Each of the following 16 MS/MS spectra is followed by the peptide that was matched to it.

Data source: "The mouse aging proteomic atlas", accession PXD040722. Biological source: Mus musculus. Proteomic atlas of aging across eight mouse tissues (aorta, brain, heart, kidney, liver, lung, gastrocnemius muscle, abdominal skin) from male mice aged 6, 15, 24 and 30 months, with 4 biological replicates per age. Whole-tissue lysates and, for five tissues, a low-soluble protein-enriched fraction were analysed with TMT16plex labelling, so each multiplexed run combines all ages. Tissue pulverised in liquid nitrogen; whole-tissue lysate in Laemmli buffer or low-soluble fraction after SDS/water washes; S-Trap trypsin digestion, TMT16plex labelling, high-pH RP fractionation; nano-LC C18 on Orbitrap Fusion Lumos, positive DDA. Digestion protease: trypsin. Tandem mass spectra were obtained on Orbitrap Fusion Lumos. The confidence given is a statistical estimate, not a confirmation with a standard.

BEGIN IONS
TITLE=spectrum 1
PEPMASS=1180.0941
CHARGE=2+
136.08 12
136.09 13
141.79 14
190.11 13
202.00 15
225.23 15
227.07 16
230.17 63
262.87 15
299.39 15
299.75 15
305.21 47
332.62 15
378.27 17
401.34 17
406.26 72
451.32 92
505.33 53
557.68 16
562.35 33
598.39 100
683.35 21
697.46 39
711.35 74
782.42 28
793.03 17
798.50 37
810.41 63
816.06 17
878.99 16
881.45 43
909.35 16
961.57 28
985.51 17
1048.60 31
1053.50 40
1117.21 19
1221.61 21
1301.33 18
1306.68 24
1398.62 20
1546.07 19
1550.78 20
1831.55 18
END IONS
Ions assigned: y2 (598.39) | y1 (451.32) | b4 (711.35) | b1 (406.26) | b5 (810.41) | b2 (505.33) | whole tag (305.21) | b6 (881.45) | b8 (1053.50) | y3 (697.46) | y4 (798.50) | b3 (562.35) | y6 (1048.60) | a5 (782.42) | y5 (961.57) | y8 (1306.68) | a4 (683.35) | b11 (1398.62) | a1 (378.27) | imm Y (136.08)
Shortlist: {"[+304.2071]-TVGC[+45.9877]VAGDEESYTVFK[+304.2071]": "strong, 90%"}

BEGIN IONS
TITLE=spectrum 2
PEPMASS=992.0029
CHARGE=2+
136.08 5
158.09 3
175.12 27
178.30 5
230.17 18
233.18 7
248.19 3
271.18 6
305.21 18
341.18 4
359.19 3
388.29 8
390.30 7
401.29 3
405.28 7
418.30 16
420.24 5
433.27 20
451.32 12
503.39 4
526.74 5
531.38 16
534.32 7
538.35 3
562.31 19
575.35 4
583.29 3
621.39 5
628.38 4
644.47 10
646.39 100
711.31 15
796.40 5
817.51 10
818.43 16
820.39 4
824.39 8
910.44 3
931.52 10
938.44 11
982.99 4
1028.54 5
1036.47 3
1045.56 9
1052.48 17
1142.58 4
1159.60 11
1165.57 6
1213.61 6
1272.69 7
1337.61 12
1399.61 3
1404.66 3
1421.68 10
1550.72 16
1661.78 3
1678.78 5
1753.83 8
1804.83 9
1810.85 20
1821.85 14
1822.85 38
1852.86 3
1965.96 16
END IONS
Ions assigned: y6 (646.39) | y1 (175.12) | b1 (433.27) | b2 (562.31) | whole tag (305.21) | b6 (1052.48) | y14 (1550.72) | y8 (818.43) | b3 (711.31) | b9 (1337.61) | y11 (1159.60) | b5 (938.44) | y9 (931.52) | y13 (1421.68) | y10 (1045.56) | b4 (824.39) | a1 (405.28) | y12 (1272.69) | a2 (534.32) | b7 (1165.57) | y2-NH3 (271.18) | y10-NH3 (1028.54) | b13-NH3 (1678.78) | a4 (796.40) | prec-H2O(2+) (982.99) | y11-NH3 (1142.58) | y6-H2O (628.38) | y5 (575.35) | y13-NH3 (1404.66) | y1-NH3 (158.09) | a5 (910.44) | ASSL internal (359.19) | y3 (401.29)
Shortlist: {"[+304.2071]-QEC[+45.9877]LNNIGDASSLIR": "strong, 90%"}

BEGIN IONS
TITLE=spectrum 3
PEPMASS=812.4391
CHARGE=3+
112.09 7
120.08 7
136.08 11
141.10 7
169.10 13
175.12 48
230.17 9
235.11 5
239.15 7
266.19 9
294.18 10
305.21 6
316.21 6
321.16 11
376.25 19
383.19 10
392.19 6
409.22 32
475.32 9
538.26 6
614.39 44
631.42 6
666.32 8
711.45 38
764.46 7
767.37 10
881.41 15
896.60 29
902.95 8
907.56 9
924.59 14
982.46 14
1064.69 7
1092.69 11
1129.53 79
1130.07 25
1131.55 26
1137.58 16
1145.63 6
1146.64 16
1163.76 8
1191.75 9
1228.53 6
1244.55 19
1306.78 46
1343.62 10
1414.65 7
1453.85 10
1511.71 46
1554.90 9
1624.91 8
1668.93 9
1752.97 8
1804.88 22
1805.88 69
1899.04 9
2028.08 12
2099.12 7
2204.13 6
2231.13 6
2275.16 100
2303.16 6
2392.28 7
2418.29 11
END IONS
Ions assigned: y9 (1129.53) | y1 (175.12) | b10 (1306.78) | y13 (1511.71) | b3-NH3 (614.39) | b4-NH3 (711.45) | y3 (409.22) | a6 (896.60) | y16 (1804.88) | b1 (376.25) | y10 (1244.55) | y7 (881.41) | y8 (982.46) | b6 (924.59) | PA internal (169.10) | y2-NH3 (321.16) | imm Y (136.08) | b8 (1092.69) | y6 (767.37) | PPV internal (294.18) | y11 (1343.62) | PAVD internal (383.19) | b11 (1453.85) | b13 (1668.93) | b6-NH3 (907.56) | b12 (1554.90) | b9 (1191.75) | b2 (475.32) | y16(2+) (902.95) | b14-NH3 (1752.97) | a9 (1163.76) | y5 (666.32) | imm R-NH3 (112.09) | PA-CO internal (141.10) | imm F (120.08) | a8 (1064.69) | y12 (1414.65) | b3(2+) (316.21) | whole tag (305.21) | b3 (631.42) | y3-NH3 (392.19) | y4 (538.26) | AY internal (235.11)
Shortlist: {"[TMTpro]-AVRPPVPAVDFTNTQEAYR": "very strong, 99%"}
Mods: a TMTpro tag on the N-terminus | Chemical formula: C103[13C]7H172N28[15N]2O32 | Monoisotopic mass: 2434.2929 Da

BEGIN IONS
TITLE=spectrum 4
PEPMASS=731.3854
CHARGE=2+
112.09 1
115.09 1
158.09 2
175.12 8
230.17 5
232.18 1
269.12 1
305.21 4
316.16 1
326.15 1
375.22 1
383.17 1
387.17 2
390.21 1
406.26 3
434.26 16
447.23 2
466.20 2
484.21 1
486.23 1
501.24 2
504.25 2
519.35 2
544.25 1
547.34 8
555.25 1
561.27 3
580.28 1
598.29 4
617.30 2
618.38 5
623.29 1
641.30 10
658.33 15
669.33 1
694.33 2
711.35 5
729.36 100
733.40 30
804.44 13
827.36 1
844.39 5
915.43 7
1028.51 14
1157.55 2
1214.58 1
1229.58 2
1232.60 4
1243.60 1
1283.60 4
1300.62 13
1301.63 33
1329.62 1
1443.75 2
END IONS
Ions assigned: y9 (729.36) | b4 (733.40) | b1 (434.26) | y8 (658.33) | y12 (1028.51) | b5 (804.44) | y8-NH3 (641.30) | y1 (175.12) | b2 (547.34) | y11 (915.43) | y10 (844.39) | y9-H2O (711.35) | b3 (618.38) | whole tag (305.21) | a1 (406.26) | y7 (561.27) | y5 (447.23) | y1-NH3 (158.09) | y6 (504.25) | a2 (519.35) | imm R-NH3 (112.09) | y10-NH3 (827.36) | y3-NH3 (316.16) | y4 (390.21) | PGGG internal (269.12) | y7-NH3 (544.25) | PGGGG internal (326.15) | PGGGGG internal (383.17)
Shortlist: {"[TMTpro]-ELADAPGGGGGTR": "very strong, 99%"}
Mods: a TMTpro tag on the N-terminus | Chemical formula: C54[13C]7H101N17[15N]2O22 | Monoisotopic mass: 1460.7544 Da

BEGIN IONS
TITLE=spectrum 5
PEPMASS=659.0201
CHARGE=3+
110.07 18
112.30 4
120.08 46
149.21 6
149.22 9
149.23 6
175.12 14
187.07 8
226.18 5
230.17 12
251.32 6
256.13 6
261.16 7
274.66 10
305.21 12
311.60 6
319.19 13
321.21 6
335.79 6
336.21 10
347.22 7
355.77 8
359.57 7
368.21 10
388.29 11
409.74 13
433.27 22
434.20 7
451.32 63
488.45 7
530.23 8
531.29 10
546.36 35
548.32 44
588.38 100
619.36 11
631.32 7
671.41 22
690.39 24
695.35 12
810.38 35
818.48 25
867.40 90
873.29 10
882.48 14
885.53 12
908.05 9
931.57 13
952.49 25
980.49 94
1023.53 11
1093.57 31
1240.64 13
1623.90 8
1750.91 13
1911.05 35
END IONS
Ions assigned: y2 (588.38) | b6 (980.49) | b5 (867.40) | y1 (451.32) | imm F (120.08) | b2 (546.36) | b4 (810.38) | b7 (1093.57) | y4-CH4SO (818.48) | a6 (952.49) | b1 (433.27) | y3-CH4SO (671.41) | imm H (110.07) | y4 (882.48) | y5-CH4SO (931.57) | b8 (1240.64) | b3 (695.35) | whole tag (305.21) | y3-CH4SO(2+) (336.21) | y3(2+) (368.21)
Shortlist: {"[+304.2071]-QIC[+45.9877]DGILFM[+15.9949]HK[+304.2071]": "strong, 90%"}

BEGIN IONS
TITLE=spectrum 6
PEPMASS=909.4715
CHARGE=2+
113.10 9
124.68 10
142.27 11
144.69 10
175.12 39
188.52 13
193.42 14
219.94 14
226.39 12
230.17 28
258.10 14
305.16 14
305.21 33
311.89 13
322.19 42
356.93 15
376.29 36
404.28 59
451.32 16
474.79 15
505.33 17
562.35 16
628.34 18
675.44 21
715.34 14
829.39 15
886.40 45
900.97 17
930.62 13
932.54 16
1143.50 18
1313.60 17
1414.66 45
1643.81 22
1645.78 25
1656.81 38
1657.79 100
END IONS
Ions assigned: b1 (404.28) | y12 (1414.66) | y7 (886.40) | y2 (322.19) | y1 (175.12) | a1 (376.29) | whole tag (305.21) | b12 (1643.81) | b4 (675.44) | y9 (1143.50) | prec-NH3(2+) (900.97) | b2 (505.33) | y11 (1313.60) | b3 (562.35) | b6 (932.54) | y6 (829.39) | y5 (715.34) | y2-NH3 (305.16)
Shortlist: {"[TMTpro]-VTGLQEGNTYEFR": "very strong, 99%"}
Mods: a TMTpro tag on the N-terminus | Chemical formula: C74[13C]7H125N19[15N]2O26 | Monoisotopic mass: 1816.9280 Da

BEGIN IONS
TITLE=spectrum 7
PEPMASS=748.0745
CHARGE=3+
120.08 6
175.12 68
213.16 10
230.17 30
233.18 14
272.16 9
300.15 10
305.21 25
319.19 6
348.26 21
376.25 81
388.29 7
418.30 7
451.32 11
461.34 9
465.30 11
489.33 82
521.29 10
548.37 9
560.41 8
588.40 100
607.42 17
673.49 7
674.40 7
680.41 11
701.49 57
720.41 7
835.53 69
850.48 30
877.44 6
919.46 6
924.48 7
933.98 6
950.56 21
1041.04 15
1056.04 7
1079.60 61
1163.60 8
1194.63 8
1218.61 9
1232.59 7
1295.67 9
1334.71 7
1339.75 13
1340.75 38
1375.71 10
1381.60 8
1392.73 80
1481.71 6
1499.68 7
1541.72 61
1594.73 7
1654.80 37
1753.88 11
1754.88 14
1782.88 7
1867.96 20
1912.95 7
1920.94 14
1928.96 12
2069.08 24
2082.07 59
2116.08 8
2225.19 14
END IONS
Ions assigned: b3 (588.40) | b2 (489.33) | b1 (376.25) | y9 (1392.73) | y4 (835.53) | y1 (175.12) | y10 (1541.72) | y6 (1079.60) | b4 (701.49) | y11 (1654.80) | b5 (850.48) | whole tag (305.21) | a1 (348.26) | y5 (950.56) | y12 13C (1754.88) | y12 (1753.88) | IV internal (213.16) | y9-NH3 (1375.71) | y8 (1295.67) | a2 (461.34) | y7 (1194.63) | b8 (1163.60) | a3 (560.41) | a4 (673.49) | y13(2+) (933.98) | y12(2+) (877.44)
Shortlist: {"[+304.2071]-AIVIC[+45.9877]PTDEDLK[+304.2071]DR": "strong, 90%"}

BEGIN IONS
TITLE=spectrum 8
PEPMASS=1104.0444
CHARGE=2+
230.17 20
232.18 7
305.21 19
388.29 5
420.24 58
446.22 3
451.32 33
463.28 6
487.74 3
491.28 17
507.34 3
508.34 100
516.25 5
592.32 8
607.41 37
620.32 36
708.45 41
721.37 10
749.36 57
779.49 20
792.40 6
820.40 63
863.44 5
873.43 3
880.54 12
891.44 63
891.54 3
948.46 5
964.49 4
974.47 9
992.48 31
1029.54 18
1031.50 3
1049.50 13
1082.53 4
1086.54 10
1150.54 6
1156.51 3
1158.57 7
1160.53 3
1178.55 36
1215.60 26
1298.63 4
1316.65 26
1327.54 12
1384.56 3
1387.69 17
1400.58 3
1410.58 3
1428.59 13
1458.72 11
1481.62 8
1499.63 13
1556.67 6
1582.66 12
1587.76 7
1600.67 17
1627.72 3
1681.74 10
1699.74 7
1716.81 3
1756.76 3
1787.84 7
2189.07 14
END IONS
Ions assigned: y2 (508.34) | b5 (820.40) | b6 (891.44) | b1 (420.24) | b4 (749.36) | y4 (708.45) | y3 (607.41) | b3 (620.32) | b9 (1178.55) | y1 (451.32) | b7 (992.48) | y9 (1215.60) | y10 (1316.65) | y5 (779.49) | whole tag (305.21) | y7 (1029.54) | b2 (491.28) | y11 (1387.69) | b13 (1600.67) | b12 (1499.63) | b8 (1049.50) | b11 (1428.59) | b13-H2O (1582.66) | b10 (1327.54) | y6 (880.54) | y12 (1458.72) | b14-H2O (1681.74) | a4 (721.37) | b7-H2O (974.47) | b12-H2O (1481.62) | a3 (592.32) | y13 (1587.76) | y15 (1787.84) | y8 (1158.57) | b14 (1699.74) | a9 (1150.54) | a2 (463.28) | a5 (792.40) | a6 (863.44) | y10-H2O (1298.63) | a7 (964.49) | b8-H2O (1031.50) | b9-H2O (1160.53) | b15 (1756.76) | y14 (1716.81) | b6-H2O (873.43) | b11-H2O (1410.58)
Shortlist: {"[+304.2071]-DAEEAATGEC[+45.9877]TATVGK[+304.2071]": "strong, 90%"}

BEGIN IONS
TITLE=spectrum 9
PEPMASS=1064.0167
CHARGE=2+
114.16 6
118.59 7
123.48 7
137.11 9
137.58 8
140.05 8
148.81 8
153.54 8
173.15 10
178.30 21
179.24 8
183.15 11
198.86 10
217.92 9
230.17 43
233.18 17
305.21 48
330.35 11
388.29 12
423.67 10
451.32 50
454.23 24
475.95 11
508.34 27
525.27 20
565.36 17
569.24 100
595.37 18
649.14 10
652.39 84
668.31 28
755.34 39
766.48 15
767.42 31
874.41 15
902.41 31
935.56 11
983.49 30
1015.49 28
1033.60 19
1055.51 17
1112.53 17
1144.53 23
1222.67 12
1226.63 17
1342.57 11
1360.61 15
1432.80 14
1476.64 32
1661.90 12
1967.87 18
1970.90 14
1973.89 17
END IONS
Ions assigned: b2 (569.24) | y4 (652.39) | y1 (451.32) | whole tag (305.21) | b4 (755.34) | y5 (767.42) | b5 (902.41) | y7 (983.49) | b3 (668.31) | b6 (1015.49) | y2 (508.34) | b7 (1144.53) | y3 (595.37) | y8 (1112.53) | b9 (1360.61) | a5 (874.41)
Shortlist: {"[+304.2071]-C[+45.9877]DVSFLESEDGSGK[+304.2071]": "strong, 90%"}

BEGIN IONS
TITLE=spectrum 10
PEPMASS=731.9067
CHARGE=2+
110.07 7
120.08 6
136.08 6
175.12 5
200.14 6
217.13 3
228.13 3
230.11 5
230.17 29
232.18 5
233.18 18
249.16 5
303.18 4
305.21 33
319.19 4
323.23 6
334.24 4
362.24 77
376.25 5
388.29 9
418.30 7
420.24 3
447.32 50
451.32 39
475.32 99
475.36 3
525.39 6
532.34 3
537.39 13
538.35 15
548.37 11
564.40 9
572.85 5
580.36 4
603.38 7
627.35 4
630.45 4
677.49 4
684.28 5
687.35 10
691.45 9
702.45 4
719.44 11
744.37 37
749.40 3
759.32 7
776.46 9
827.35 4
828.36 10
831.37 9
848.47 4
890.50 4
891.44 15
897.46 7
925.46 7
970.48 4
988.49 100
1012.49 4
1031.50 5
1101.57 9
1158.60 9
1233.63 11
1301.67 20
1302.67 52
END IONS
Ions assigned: y6 (988.49) | b2 (475.32) | b1 (362.24) | a2 (447.32) | y1 (451.32) | y4 (744.37) | whole tag (305.21) | y5 (891.44) | y2 (538.35) | b4 (719.44) | y3 (687.35) | y7 (1101.57) | b5 (776.46) | a4 (691.45) | b6 (925.46) | a6 (897.46) | imm F (120.08) | a1 (334.24) | b7 (1012.49) | y6-H2O (970.48)
Shortlist: {"[+304.2071]-GLPFGC[+45.9877]SK[+304.2071]": "strong, 90%"}

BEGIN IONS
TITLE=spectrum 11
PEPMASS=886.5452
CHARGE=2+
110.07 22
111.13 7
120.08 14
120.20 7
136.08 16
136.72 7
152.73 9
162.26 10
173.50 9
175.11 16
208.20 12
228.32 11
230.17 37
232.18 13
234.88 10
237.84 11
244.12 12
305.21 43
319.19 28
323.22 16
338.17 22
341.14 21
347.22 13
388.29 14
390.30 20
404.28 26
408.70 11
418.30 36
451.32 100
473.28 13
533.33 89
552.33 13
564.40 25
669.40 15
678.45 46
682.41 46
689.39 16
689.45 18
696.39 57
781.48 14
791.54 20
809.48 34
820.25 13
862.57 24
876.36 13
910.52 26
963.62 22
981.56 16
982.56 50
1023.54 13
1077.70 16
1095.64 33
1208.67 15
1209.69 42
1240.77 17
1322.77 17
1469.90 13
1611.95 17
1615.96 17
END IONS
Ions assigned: y1 (451.32) | b2 (533.33) | b3 (696.39) | y3 (678.45) | whole tag (305.21) | b1 (418.30) | b4 (809.48) | b5 (910.52) | y2 (564.40) | y5 (862.57) | y6 (963.62) | a1 (390.30) | imm Y (136.08) | b6 (981.56) | b8 (1208.67) | a4 (781.48)
Shortlist: {"[TMTpro]-LDYITALNIK[TMTpro]": "very strong, 99%"}
Mods: a TMTpro tag on the N-terminus and a TMTpro tag on K10 | Chemical formula: C70[13C]14H140N14[15N]4O22 | Monoisotopic mass: 1771.0741 Da

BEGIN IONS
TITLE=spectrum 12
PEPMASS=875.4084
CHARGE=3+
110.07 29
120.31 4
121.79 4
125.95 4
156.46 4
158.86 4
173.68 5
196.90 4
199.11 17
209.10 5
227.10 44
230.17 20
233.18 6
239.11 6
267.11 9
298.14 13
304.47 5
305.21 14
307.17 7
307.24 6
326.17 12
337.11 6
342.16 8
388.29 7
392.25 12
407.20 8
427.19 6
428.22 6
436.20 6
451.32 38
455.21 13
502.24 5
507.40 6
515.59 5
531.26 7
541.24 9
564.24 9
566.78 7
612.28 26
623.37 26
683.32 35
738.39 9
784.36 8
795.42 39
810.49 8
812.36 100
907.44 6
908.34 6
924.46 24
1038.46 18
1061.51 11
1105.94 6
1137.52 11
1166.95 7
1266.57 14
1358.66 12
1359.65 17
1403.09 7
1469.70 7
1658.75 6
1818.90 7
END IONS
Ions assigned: b5 (812.36) | EP internal (227.10) | y5 (795.42) | y1 (451.32) | b4 (683.32) | imm H (110.07) | b3 (612.28) | y3 (623.37) | y6 (924.46) | b7 (1038.46) | EP-CO internal (199.11) | y10 13C (1359.65) | b9 (1266.57) | whole tag (305.21) | AEP internal (298.14) | EPEV internal (455.21) | b1 (392.25) | y10 (1358.66) | PEV internal (326.17) | y7 (1061.51) | b8 (1137.52) | HE internal (267.11) | y4 (738.39) | PEAHE internal (564.24) | b2 (541.24) | a5 (784.36) | y8(2+) (566.78) | y7(2+) (531.26) | y11-H2O (1469.70) | y6-NH3 (907.44) | HE-CO internal (239.11) | AH internal (209.10)
Shortlist: {"[+304.2071]-SC[+45.9877]AAEPEVEPEAHEGDGDK[+304.2071]": "strong, 90%"}

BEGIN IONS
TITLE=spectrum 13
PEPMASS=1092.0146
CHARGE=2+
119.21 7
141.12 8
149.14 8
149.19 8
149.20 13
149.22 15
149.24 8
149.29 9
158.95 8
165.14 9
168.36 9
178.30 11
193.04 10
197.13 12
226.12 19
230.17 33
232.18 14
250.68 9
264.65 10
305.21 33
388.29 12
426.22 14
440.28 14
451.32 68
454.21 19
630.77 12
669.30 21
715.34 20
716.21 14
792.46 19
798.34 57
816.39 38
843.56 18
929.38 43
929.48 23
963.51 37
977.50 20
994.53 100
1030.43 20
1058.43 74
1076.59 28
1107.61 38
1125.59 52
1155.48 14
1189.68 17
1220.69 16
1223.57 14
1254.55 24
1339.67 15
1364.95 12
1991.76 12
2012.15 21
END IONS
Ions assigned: b6 (1058.43) | y1 (451.32) | b4 (798.34) | y7 (1125.59) | b5 (929.38) | y4 (816.39) | whole tag (305.21) | b8 (1254.55) | y5 (929.48) | b3 (669.30) | y3 (715.34) | a6 (1030.43) | b1 (454.21) | a1 (426.22) | b7 (1155.48) | PV internal (197.13)
Shortlist: {"[+304.2071]-C[+45.9877]SQEMEPVITC[+45.9877]DK[+304.2071]": "strong, 90%"}

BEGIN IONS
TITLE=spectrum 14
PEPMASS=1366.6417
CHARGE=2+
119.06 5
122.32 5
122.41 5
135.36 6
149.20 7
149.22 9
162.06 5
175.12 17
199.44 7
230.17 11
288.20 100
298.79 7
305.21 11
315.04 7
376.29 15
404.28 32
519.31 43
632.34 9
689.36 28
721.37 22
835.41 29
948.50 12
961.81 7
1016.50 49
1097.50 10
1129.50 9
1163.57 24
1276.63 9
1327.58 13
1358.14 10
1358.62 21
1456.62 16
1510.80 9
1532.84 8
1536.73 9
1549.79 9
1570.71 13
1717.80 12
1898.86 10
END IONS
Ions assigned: y2 (288.20) | y10 (1016.50) | b2 (519.31) | b1 (404.28) | b5 (835.41) | y7 (689.36) | y11 (1163.57) | b4 (721.37) | y1 (175.12) | b10 (1456.62) | a1 (376.29) | b9 (1327.58) | b6 (948.50) | whole tag (305.21) | y6 (632.34)
Shortlist: {"[+304.2071]-VDSDNLC[+45.9877]TEEIFPTEGAGTDLR": "strong, 90%"}

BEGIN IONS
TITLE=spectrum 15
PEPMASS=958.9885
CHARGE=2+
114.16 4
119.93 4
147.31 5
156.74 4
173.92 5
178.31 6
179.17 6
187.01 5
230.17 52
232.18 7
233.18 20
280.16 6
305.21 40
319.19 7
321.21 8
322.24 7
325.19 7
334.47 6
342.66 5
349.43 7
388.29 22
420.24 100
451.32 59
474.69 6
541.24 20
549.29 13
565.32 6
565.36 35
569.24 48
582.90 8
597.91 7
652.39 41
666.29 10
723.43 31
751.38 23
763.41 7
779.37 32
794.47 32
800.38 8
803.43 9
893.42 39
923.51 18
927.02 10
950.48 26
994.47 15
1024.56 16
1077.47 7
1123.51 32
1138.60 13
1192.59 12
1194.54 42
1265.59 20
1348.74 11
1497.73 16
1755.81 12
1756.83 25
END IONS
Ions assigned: b1 (420.24) | y1 (451.32) | b2 (569.24) | b8 (1194.54) | y3 (652.39) | whole tag (305.21) | b5 (893.42) | y2 (565.36) | b4 (779.37) | y5 (794.47) | b7 (1123.51) | y4 (723.43) | prec-NH3(2+) (950.48) | a4 (751.38) | a2 (541.24) | b9 (1265.59) | y6 (923.51) | y7 (1024.56) | y11 (1497.73) | b6 (994.47) | y8 (1138.60) | y10 (1348.74) | b3 (666.29) | PLN internal (325.19)
Shortlist: {"[+304.2071]-DC[+45.9877]PLNTEAASNK[+304.2071]": "strong, 90%"}

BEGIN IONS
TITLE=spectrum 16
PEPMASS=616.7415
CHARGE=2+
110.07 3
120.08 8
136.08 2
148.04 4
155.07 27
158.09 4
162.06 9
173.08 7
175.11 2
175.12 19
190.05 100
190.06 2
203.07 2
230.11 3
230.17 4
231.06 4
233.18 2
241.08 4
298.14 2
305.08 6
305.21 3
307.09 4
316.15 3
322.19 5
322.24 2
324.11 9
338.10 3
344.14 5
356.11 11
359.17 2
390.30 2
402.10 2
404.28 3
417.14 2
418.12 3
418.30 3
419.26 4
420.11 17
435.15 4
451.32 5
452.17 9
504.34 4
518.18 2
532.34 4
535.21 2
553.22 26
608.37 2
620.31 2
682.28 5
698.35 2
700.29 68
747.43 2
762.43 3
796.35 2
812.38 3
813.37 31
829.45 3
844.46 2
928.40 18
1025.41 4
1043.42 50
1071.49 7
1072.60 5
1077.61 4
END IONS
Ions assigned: b1 (190.05) | y5 (700.29) | y8 (1043.42) | y6 (813.37) | y4 (553.22) | y1 (175.12) | y7 (928.40) | b3 (420.11) | b3-CH4SO (356.11) | a1 (162.06) | y2 (324.11) | y3 (452.17) | imm F (120.08) | b2 (305.08) | DDI internal (344.14) | y5-H2O (682.28) | b2-CH4SO (241.08) | DD internal (231.06) | y2-NH3 (307.09) | y8-H2O (1025.41) | y1-NH3 (158.09) | y3-NH3 (435.15) | TQ internal (230.11) | DD-CO internal (203.07) | y6-NH3 (796.35) | y4-H2O (535.21) | b3-H2O (402.10)
Shortlist: {"[+42.0106]-M[+15.9949]DDIFTQC[+45.9877]R": "strong, 90%"}